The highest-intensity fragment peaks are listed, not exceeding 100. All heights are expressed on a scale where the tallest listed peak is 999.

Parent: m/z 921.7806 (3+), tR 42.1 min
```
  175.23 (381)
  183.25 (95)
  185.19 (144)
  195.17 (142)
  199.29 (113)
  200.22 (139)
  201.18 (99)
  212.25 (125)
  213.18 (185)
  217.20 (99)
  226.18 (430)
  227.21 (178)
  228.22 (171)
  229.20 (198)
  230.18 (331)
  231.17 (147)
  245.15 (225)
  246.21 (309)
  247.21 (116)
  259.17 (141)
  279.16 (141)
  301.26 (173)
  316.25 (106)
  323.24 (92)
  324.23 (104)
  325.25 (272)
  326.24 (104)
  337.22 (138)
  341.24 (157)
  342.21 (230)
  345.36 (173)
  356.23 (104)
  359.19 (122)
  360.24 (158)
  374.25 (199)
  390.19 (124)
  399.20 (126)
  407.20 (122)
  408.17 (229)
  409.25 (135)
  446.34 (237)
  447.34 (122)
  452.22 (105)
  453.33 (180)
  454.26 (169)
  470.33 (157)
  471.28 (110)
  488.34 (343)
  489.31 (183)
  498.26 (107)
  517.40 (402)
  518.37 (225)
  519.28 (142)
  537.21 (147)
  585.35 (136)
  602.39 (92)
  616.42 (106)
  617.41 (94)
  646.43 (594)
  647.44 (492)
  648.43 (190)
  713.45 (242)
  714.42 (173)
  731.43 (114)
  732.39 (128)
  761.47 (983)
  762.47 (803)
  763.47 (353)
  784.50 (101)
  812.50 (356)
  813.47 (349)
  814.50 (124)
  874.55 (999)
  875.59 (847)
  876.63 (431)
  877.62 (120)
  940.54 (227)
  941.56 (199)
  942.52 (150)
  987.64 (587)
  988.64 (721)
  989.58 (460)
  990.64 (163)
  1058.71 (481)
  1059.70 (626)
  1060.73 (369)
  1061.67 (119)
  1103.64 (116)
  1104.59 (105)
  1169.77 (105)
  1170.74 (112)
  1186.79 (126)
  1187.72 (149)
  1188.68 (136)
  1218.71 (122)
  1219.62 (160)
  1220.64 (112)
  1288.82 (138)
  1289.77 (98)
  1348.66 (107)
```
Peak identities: 175.23 y1; 212.25 b2-H2O; 213.18 b2-NH3; 229.20 y2-NH3; 230.18 b2; 246.21 y2; 341.24 b3-H2O; 342.21 b3-NH3; 345.36 y3; 359.19 b3; 446.34 y4; 470.33 b4-H2O; 488.34 b4; 517.40 y5; 585.35 b5; 646.43 y6; 713.45 b6; 761.47 y7; 784.50 a7; 812.50 b7; 874.55 y8; 940.54 b8; 987.64 y9; 1058.71 y10; 1059.70 b18^2+; 1103.64 b9; 1186.79 y11; 1218.71 b10
Putative peptide: KTEEPQVQYDEETQALIDEATVAR
ID confidence: 0.99
Modified residues: none
Molecular formula: C117H187N31O46
Calculated mass: 2762.3246 Da
Mass error: -1.7 ppm
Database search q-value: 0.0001
Protein: Glucosidase 2 subunit beta (552747, A0A7M7TFY7)
Taxon: Apis mellifera
Order not fixed by the main ion series: K1-T2, E11-T13

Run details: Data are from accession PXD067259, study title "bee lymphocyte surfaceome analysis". Species: Apis mellifera. Digestion protease: trypsin. MS instrument: Orbitrap Exploris 240 | fragmentation: HCD. The fragment scans are low resolution (about ±0.5 m/z).